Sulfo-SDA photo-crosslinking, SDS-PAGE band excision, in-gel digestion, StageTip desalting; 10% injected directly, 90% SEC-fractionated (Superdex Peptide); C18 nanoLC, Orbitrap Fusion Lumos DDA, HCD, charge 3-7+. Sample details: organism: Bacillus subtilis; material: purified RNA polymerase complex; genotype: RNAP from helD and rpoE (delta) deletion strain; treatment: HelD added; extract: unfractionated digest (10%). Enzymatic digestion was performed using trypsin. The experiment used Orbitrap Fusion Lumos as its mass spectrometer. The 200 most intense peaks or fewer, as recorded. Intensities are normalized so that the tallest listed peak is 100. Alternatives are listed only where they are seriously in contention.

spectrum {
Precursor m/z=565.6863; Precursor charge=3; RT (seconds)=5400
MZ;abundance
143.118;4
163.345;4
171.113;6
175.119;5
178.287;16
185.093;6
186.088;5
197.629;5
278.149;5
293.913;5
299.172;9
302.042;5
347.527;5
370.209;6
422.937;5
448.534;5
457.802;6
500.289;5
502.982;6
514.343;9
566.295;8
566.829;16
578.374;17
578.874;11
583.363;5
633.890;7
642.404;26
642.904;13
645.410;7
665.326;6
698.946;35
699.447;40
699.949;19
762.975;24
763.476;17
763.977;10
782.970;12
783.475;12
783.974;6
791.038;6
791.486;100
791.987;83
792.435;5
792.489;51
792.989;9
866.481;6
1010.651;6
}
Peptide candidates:
* IGQLQQLIRPFLLR | secure
Precursor mass error: +0.9 ppm
Explained intensity: 82%
Precursor neutral mass: 1694.037 Da
Residues the ladder does not order: I8-R9, P10-L13
Ions assigned:
175.119 → y1
645.410 → y5
457.802 → y7^2
514.343 → y8^2
578.374 → y9^2
642.404 → y10^2
698.946 → y11^2
762.975 → y12^2
791.486 → y13^2
171.113 → b2
299.172 → b3
1010.651 → y8-17
633.890 → y10-17^2
782.970 → y13-17^2
143.118 → a2
186.088 → internal GQ
370.209 → internal QLQ
578.874 → y9^2 isotope
642.904 → y10^2 isotope
699.447 → y11^2 isotope
699.949 → y11^2 2nd isotope
763.476 → y12^2 isotope
763.977 → y12^2 2nd isotope
783.475 → y13-17^2 isotope
783.974 → y13-17^2 2nd isotope
791.987 → y13^2 isotope
792.489 → y13^2 2nd isotope
792.989 → y13^2 3rd isotope